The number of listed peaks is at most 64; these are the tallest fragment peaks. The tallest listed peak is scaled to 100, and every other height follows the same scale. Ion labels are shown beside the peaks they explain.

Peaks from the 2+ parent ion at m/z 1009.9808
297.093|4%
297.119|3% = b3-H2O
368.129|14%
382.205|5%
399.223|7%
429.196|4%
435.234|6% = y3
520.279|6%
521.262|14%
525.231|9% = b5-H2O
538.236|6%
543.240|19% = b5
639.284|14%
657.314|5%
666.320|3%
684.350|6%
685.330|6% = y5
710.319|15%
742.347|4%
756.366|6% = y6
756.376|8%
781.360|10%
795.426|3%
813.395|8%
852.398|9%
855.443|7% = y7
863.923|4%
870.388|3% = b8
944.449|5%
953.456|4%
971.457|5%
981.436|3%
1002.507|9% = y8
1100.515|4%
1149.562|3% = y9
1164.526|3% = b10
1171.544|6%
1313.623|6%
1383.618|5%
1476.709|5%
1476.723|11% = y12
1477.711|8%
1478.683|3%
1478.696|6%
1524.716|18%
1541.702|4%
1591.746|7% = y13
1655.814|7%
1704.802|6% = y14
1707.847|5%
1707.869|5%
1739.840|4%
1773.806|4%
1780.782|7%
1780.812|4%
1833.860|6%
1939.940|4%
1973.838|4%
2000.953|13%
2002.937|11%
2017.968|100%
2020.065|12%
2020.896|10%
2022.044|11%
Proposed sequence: EGQIDPETFFVAYSYPR
Posterior probability: 99%
Alternative assignments: none
Formula: C94H131N21O29 | Calculated monoisotopic mass: 2017.9422 Da | Precursor error: +2.4 ppm | Bonds covered: 9 of 16 | Precursor neutral mass: 2017.947 Da | Residues whose order the peaks leave open: E1-Q3, P6-T8, Y13-S14, Y15-R17

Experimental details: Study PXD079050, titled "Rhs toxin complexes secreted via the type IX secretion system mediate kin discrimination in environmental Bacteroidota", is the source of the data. The analysed material came from Chryseobacterium nematophagum. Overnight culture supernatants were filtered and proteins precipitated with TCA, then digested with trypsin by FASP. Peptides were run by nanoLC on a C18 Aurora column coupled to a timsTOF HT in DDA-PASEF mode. The sample: material: culture supernatant (secreted proteins); time: overnight culture; extract: TCA precipitation. Proteins were digested with trypsin. Instrument | timsTOF HT.